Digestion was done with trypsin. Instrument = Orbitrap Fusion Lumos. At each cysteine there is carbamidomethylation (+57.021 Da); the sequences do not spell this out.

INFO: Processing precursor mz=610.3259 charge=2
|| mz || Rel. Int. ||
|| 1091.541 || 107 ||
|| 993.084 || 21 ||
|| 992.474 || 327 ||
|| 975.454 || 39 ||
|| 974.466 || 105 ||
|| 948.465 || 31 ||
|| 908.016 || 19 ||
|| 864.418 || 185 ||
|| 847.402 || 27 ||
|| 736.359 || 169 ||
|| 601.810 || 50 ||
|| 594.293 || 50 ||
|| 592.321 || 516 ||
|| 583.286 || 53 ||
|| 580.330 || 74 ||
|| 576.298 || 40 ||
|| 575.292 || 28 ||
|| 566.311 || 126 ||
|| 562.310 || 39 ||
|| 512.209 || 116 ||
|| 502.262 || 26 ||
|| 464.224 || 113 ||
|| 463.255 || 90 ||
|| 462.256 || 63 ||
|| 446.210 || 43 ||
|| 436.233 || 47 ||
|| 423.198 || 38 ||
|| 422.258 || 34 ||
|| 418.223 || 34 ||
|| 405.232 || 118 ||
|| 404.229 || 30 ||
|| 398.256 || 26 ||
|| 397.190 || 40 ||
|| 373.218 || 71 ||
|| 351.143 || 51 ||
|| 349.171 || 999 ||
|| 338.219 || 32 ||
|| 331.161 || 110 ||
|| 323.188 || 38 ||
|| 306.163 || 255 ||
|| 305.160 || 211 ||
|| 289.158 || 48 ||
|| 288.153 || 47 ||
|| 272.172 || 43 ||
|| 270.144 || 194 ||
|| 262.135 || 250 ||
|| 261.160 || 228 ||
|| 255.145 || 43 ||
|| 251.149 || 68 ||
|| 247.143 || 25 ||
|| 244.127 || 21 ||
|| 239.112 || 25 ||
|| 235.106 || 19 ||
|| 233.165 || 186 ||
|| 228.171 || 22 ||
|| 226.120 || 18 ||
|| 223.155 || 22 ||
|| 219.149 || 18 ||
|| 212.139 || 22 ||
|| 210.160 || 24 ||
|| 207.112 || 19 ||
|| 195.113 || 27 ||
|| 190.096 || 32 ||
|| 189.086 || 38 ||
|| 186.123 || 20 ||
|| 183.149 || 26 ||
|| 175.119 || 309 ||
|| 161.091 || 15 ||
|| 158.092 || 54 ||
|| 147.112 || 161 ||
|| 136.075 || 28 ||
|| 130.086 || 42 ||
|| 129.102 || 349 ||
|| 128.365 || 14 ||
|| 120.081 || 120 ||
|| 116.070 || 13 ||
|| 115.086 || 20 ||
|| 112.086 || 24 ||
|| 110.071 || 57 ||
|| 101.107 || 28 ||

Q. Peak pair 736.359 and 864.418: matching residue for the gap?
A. A difference of 128.059 is observed; it matches glutamine (Q), residue mass 128.059.

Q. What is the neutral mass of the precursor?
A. 1218.637 Da; that is (m/z − 1.00728) times 2.

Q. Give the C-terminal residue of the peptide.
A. Arginine, symbol R.

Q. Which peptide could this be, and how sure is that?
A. KVQQSFETPR (near certain)

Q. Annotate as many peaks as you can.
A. 175.119 -> y(1) | 272.172 -> y(2) | 373.218 -> y(3) | 502.262 -> y(4) | 736.359 -> y(6) | 864.418 -> y(7) | 992.474 -> y(8) | 1091.541 -> y(9) | 228.171 -> b(2) | 948.465 -> b(8) | 158.092 -> y(1)-NH3 | 255.145 -> y(2)-NH3 | 847.402 -> y(7)-NH3 | 974.466 -> y(8)-H2O | 975.454 -> y(8)-NH3 | 210.160 -> b(2)-H2O | 338.219 -> b(3)-H2O | 101.107 -> a(1) | 601.810 -> precursor-NH3^2+ | 112.086 -> imm. R-NH3 | 120.081 -> imm. F

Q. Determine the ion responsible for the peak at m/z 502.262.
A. Ion: y(4). m/z: 502.262. Corresponds to the last 4 residues (ETPR), charge 1+.

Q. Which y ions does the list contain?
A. y1, y2, y3, y4, y6, y7, y8 and y9.